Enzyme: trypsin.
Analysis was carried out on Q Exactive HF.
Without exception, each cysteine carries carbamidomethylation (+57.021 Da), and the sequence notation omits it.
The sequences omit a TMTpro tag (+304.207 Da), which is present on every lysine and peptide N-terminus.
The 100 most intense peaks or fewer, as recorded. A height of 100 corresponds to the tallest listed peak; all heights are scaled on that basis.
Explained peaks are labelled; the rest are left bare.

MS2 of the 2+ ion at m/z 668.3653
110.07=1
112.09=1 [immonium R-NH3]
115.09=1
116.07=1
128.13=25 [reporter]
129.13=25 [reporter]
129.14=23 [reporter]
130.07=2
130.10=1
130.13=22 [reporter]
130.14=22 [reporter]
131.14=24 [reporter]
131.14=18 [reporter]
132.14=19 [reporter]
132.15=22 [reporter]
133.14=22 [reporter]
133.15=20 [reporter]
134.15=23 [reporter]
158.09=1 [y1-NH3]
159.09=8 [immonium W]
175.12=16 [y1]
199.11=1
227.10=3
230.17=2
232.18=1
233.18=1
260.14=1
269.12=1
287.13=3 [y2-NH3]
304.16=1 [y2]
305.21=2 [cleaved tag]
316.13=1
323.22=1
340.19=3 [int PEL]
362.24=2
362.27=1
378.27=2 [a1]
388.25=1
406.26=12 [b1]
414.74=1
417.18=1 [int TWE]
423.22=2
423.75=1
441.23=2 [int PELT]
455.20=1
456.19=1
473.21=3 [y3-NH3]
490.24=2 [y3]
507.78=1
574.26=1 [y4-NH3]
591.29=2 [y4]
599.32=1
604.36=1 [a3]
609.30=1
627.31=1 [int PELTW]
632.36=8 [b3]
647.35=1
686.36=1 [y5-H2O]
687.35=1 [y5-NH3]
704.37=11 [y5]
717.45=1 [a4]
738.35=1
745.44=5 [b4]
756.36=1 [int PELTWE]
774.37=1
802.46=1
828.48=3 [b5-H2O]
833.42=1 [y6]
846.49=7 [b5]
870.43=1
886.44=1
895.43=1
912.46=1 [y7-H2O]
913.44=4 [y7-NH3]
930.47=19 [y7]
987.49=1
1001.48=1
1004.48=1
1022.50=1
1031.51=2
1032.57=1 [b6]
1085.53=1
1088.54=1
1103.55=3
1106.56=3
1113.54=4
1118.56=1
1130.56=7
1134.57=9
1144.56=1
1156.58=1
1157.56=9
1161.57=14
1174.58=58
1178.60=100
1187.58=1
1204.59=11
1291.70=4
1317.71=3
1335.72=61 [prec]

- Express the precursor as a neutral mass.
  In daltons, 1334.716, from (m/z − 1.00728) × 2.

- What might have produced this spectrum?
  TPELTWER - almost certain

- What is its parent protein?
  S-adenosylhomocysteine hydrolase-like protein 1 (Ahcyl1, B5DFN2), residues 364 to 371; number of other genes with the same peptide: 1.

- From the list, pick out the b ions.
  b1, b3, b4, b5 and b6.

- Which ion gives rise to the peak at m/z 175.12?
  You are looking at y1 at m/z 175.12, which corresponds to the last residue (R), charge 1+.

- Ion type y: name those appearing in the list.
  y1, y2, y3, y4, y5, y6 and y7.